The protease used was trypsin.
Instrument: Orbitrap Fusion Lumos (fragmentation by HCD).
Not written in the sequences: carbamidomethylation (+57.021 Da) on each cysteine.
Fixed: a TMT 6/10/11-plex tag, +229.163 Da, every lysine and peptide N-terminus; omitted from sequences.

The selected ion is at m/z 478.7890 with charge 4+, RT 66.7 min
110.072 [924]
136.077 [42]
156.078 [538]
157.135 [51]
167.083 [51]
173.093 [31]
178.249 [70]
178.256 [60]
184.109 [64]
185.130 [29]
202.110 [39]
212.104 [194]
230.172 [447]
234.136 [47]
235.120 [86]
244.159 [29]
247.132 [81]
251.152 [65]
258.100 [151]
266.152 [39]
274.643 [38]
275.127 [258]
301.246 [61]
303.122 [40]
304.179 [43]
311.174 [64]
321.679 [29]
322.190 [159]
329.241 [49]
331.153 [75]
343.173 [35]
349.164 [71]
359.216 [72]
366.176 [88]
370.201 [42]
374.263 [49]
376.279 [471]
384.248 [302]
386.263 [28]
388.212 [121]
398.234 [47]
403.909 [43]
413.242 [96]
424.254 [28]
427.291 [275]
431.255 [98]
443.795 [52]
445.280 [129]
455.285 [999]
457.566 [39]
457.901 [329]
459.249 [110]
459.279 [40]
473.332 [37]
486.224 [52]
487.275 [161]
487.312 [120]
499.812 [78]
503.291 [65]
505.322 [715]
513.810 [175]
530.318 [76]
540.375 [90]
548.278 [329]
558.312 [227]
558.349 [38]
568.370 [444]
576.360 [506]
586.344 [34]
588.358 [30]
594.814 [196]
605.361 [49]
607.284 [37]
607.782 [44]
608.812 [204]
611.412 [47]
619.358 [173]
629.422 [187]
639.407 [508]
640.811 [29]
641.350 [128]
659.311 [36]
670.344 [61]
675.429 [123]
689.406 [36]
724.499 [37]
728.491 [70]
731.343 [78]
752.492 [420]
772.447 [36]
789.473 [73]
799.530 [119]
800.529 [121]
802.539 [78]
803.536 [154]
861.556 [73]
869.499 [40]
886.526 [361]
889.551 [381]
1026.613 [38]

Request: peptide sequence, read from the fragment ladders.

The 4+ precursor at m/z 478.7890 corresponds to a neutral mass of 1911.127 Da.

y ladder as read from the C-terminus, with water plus a proton (19.018) as the base:
y1 376.279: +357.261 = K(+229.16)
y2 505.322: +129.043 = E
y3 576.360: +71.038 = A
y4 675.429: +99.069 = V
y5 789.473: +114.044 = N
y6 886.526: +97.053 = P
Step from the final y ion to the whole peptide (MH+): 1025.61 = an unread stretch

b ions: N-terminus first, starting mass one proton (1.007):
b2 384.248: +383.241 = a gap, perhaps G + P, after taking off the terminal +229.16
b3 455.285: +71.037 = A
b4 568.370: +113.085 = L/I
b5 639.407: +71.037 = A
b6 752.492: +113.085 = L/I
b7 889.551: +137.059 = H
b8 1026.613: +137.062 = H

That gives [gap 383.241]ALALHHPNVAEK; these steps do not settle the rest. I and L are not distinguished.

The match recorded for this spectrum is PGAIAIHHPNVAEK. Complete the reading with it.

383.241 = (+229.16)-PG (calculated 383.237)
Its calculated mass is 1911.110 Da, and the precursor gives 1911.127.

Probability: 99%
Explained peaks: 455.285 -> b3, 110.072 -> imm. H, 505.322 -> y2, 639.407 -> b5, 576.360 -> y3, 376.279 -> y1, 230.172 -> cleaved tag, 568.370 -> b4, 752.492 -> b6, 889.551 -> b7, 886.526 -> y6, 384.248 -> b2, 427.291 -> a3, 275.127 -> int(HH), 212.104 -> int(PN), 513.810 -> b8^2, 619.358 -> b10^2, 322.190 -> int(AIH), 445.280 -> b7^2, 675.429 -> y4, 388.212 -> int(IHH), 487.312 -> y2-H2O, 459.249 -> int(AIHH), 413.242 -> b10^3, 540.375 -> a4, 235.120 -> int(HP), 247.132 -> int(HH-CO), 861.556 -> a7, 789.473 -> y5, 349.164 -> int(HPN), 251.152 -> int(IH), 503.291 -> y7-H2O^2, 311.174 -> int(PNV), 184.109 -> int(PN-CO), 486.224 -> int(HHPN), 157.135 -> int(AI-CO), 611.412 -> a5, 869.499 -> y6-NH3, 558.349 -> y3-H2O, 1026.613 -> b8, 724.499 -> a6, 772.447 -> y5-NH3, 244.159 -> y2-H2O^2, 185.130 -> int(AI)